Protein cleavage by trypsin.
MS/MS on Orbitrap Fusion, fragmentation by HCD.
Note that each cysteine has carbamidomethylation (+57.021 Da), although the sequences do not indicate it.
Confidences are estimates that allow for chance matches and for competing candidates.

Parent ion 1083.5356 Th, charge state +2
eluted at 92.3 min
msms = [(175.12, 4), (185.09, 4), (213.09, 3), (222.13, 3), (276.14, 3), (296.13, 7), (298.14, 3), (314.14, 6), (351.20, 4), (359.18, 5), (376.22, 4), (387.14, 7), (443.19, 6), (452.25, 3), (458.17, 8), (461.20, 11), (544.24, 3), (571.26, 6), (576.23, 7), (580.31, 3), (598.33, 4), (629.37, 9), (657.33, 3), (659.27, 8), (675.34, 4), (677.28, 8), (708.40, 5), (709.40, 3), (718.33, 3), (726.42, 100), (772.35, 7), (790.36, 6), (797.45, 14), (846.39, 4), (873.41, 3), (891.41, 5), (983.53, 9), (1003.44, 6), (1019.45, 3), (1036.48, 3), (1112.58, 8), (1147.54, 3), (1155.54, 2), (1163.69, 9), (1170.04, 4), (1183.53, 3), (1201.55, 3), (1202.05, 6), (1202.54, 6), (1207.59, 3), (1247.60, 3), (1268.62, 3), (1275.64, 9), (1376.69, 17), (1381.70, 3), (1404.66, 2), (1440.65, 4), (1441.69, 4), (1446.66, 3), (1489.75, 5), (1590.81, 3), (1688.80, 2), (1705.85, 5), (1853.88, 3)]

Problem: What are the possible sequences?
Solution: DPTFDTITYEWAPPGVTQK
Confidence: near certain, 99%
Other possibilities: none

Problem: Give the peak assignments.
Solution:
376.22,y(3) +TQK
629.37,y(6) +PGV
726.42,y(7) +P
797.45,y(8) +A
983.53,y(9) +W
1112.58,y(10) +E
1275.64,y(11) +Y
1376.69,y(12) +T
1590.81,y(14) +TI
1705.85,y(15) +D
213.09,b(2) +DP
314.14,b(3) +T
461.20,b(4) +F
576.23,b(5) +D
677.28,b(6) +T
790.36,b(7) +I
891.41,b(8) +T
1183.53,b(10) +YE
1440.65,b(12) +WA
708.40,y(7)-H2O
709.40,y(7)-NH3
1688.80,y(15)-NH3
296.13,b(3)-H2O
443.19,b(4)-H2O
659.27,b(6)-H2O
772.35,b(7)-H2O
873.41,b(8)-H2O
1036.48,b(9)-H2O
185.09,a(2)
351.20,internal-PPGV
452.25,internal-PPGVT
675.34,internal-PTFDTI